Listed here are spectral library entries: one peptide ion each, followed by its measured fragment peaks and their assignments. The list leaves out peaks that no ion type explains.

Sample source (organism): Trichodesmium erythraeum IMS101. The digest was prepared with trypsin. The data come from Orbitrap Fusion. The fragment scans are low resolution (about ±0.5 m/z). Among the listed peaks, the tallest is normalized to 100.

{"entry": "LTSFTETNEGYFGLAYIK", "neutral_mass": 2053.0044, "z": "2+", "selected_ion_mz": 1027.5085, "mass": [129.1,147.2,187.1,197.1,215.2,242.1,284.1,423.2,494.3,607.3,664.4,665.2,811.4,812.4,1031.5,1160.6,1274.5,1275.6,1375.6], "abundance": [30,27,25,38,48,40,59,69,50,38,100,45,71,24,60,44,55,40,33], "ion": ["y1-18","y1","a2","b2-18","b2","y2-18","b3-18","y3","y4","y5","y6","y6 isotope","y7","y7 isotope","y9","y10","y11","y11 isotope","y12"]}
Estimated probability: 99%

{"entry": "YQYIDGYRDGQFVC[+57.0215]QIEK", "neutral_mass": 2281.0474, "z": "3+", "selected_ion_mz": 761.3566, "mass": [136.1,147.1,258.1,275.0,276.1,292.1,389.2,455.2,500.3,517.3,677.4,722.3,740.3,776.4,800.8,858.4,914.4,923.5,996.5,1051.4,1068.4], "abundance": [100,16,23,9,15,49,13,11,12,10,34,10,10,14,40,24,23,9,38,16,19], "ion": ["imm(Y)","y1","y2-18","b2-17","y2","b2","y3","b3","y4-17","y4","y5","b6-18","b6","y6","y13^2+","y14^2+","y15^2+","y7","y16^2+","y8","b17^2+"]}
Estimated probability: 99%